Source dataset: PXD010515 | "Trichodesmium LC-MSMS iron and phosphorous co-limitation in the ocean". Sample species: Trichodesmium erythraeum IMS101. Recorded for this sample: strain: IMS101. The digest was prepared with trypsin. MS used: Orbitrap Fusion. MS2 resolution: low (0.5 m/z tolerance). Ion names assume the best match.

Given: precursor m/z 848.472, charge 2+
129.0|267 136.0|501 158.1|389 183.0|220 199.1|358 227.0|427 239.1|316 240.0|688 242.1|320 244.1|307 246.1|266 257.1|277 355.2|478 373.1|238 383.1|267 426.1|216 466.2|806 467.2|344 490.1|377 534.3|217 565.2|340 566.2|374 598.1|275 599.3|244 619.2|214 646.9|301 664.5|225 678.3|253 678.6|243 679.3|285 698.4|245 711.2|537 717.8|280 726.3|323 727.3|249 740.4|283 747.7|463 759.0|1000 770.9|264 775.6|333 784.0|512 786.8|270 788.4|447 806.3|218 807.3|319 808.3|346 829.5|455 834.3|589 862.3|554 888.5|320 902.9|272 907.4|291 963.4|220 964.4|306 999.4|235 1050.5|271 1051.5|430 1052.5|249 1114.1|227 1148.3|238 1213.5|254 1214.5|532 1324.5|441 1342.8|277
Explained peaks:
y1-H2O 129.0
Imm-Y 136.0
a2 199.1
b2 227.0
y2 246.1
b3 355.2
y4 466.2
y4 13C 467.2
y5 565.2
y6 678.3
y7 807.3
y9 963.4
y10 1050.5
y11 1213.5
Peptide: ILQQYSGVEIVGYVK - 0.99
Calculated mass: 1694.9243 Da | Protein: Chorismate synthase (aroC, Q110N5) | Residues: 143-157 | Measured neutral mass: 1694.929 Da | Residues whose order the peaks leave open: G7-V8, G12-Y13, V14-K15